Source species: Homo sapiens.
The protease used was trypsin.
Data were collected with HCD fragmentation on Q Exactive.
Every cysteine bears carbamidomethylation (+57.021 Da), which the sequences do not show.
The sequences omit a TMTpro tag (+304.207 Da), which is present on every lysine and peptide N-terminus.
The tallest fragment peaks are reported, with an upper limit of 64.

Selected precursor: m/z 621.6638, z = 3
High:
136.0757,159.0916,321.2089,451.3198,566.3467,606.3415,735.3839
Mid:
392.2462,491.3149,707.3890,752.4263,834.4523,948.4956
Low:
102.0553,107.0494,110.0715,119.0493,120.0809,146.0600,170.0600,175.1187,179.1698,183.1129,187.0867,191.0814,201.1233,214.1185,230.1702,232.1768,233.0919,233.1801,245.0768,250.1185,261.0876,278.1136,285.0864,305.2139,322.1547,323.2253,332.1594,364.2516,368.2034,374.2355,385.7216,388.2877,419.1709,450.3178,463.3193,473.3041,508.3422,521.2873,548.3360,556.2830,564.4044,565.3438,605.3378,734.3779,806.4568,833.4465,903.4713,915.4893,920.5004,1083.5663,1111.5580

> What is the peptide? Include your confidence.
SVDEVNYWDK
Match confidence: almost certain

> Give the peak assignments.
102.0553  imm. E
136.0757  imm. Y
159.0916  imm. W
214.1185  internal VN
245.0768  internal DE
250.1185  internal NY-CO
278.1136  internal NY
305.2139  cleaved tag
364.2516  a1
368.2034  y3-NH3^2
392.2462  b1
451.3198  y1
463.3193  a2
473.3041  b2-H2O
491.3149  b2
548.3360  y2-H2O
566.3467  y2
606.3415  b3
707.3890  a4
735.3839  b4
752.4263  y3
806.4568  a5
834.4523  b5
915.4893  y4
920.5004  a6
948.4956  b6
1083.5663  a7
1111.5580  b7

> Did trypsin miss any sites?
It has none.

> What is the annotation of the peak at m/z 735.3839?
The peak at m/z 735.3839 comes from b4, that is, the first 4 residues (SVDE), charge 1+.

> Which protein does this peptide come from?
2-oxoisovalerate dehydrogenase subunit alpha, mitochondrial (BCKDHA, P12694), residues 347 to 356.

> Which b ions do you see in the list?
b1, b2, b3, b4, b5, b6 and b7.